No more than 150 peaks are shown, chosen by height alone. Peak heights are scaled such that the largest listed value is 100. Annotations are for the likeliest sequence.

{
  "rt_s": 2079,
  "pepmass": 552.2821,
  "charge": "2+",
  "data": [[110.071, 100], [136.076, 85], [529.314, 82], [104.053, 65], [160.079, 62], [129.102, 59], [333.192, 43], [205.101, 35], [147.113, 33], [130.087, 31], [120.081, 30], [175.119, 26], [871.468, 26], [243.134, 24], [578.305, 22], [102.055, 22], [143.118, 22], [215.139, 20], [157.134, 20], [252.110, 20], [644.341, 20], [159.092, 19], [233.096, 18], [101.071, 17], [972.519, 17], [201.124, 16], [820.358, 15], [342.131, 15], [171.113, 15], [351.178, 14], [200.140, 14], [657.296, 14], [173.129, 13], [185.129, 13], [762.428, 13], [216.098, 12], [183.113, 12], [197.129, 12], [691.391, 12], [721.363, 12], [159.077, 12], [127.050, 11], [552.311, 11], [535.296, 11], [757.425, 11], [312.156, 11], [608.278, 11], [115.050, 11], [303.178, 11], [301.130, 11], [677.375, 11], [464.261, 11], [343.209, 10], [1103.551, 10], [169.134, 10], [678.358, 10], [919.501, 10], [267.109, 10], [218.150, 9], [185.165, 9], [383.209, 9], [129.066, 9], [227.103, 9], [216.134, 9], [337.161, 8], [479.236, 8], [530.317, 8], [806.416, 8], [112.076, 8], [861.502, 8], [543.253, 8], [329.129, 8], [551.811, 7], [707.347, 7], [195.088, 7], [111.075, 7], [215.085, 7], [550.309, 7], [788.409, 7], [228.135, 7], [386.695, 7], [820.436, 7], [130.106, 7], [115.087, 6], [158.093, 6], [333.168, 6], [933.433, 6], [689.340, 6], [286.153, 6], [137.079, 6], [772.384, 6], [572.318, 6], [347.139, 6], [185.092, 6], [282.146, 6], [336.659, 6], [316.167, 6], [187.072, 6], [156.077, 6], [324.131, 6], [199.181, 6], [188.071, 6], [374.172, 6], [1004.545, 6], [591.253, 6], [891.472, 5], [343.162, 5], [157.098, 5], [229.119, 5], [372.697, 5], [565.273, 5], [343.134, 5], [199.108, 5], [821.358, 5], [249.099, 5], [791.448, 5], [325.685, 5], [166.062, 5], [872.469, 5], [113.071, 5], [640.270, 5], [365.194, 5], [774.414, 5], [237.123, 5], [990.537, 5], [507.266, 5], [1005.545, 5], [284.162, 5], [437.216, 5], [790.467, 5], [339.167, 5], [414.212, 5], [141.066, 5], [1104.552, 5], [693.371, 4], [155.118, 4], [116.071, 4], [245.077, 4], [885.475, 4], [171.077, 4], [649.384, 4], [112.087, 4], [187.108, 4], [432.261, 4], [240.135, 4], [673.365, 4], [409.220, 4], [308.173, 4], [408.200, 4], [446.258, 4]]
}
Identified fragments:
- 104.053: imm. M
- 129.102: y1-H2O
- 130.087: y1-NH3
- 130.106: y1-H2O M+1
- 147.113: y1
- 159.092: imm. W
- 205.101: a2
- 215.085: b2-H2O
- 233.096: b2
- 312.156: int DPV
- 316.167: y2-NH3
- 329.129: b3-H2O
- 333.192: y2
- 343.162: int NID
- 347.139: b3
- 383.209: int PVW
- 432.261: y3
- 529.314: y4
- 530.317: y4 M+1
- 644.341: y5
- 757.425: y6
- 871.468: y7
- 872.469: y7 M+1
- 972.519: y8
- 1103.551: parent
- 1104.552: parent M+1
Candidate: MTNIDPVWK
Estimated probability: 0.99
Chemical formula: C50H78N12O14S | Theoretical neutral mass: 1102.5481 Da | Explained intensity: 30% | Backbone bonds with an ion: 8 of 8 | Stretches of unproven order: none

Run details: Peptides were produced with trypsin as the protease. Tandem mass spectra were obtained by HCD.